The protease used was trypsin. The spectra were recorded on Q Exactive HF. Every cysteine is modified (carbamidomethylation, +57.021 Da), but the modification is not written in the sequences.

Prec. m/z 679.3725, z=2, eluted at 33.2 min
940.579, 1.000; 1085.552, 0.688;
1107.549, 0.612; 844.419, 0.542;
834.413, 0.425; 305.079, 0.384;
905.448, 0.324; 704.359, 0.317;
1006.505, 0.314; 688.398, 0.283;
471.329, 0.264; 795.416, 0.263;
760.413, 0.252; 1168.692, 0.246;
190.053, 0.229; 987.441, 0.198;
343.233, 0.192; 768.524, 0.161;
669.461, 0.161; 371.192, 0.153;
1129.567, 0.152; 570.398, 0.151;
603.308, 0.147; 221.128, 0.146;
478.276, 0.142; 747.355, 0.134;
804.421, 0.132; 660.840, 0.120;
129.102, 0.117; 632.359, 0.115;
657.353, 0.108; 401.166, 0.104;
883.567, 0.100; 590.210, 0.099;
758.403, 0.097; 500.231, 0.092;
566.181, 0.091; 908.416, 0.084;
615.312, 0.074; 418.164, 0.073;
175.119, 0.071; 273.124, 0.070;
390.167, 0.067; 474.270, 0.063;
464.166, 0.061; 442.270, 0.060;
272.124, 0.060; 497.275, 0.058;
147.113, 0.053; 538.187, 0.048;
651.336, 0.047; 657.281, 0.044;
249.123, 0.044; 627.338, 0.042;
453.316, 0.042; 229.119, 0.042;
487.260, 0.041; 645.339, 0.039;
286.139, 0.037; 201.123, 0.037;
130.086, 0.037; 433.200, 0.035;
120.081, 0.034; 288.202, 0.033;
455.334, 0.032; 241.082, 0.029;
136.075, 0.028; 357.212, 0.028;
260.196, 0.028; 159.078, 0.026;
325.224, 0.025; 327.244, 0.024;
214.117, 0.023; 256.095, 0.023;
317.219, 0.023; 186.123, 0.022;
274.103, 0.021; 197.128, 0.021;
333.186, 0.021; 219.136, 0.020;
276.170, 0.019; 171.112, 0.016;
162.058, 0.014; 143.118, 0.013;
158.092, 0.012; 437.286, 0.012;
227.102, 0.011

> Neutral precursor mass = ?
The expression (m/z − 1.00728) × 2 evaluates to 1356.730 Da.

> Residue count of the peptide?
12 amino acid residues.

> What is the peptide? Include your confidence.
[Acetyl]-M[Oxidation]DLGDVVVKPVK
Estimated probability: 99%

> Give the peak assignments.
129.102 -> y1-H2O+ | 130.086 -> y1-NH3+ | 147.113 -> y1+ | 162.058 -> a1+ | 190.053 -> b1+ | 241.082 -> b2-CH4SO+ | 272.124 -> int(GDV) | 286.139 -> int(DLG) | 305.079 -> b2+ | 325.224 -> y3-H2O+ | 343.233 -> y3+ | 371.192 -> int(GDVV) | 390.167 -> a3+ | 401.166 -> int(DLGD) | 418.164 -> b3+ | 453.316 -> y4-H2O+ | 471.329 -> y4+ | 570.398 -> y5+ | 590.210 -> b5+ | 669.461 -> y6+ | 768.524 -> y7+ | 883.567 -> y8+ | 940.579 -> y9+ | 1168.692 -> y11+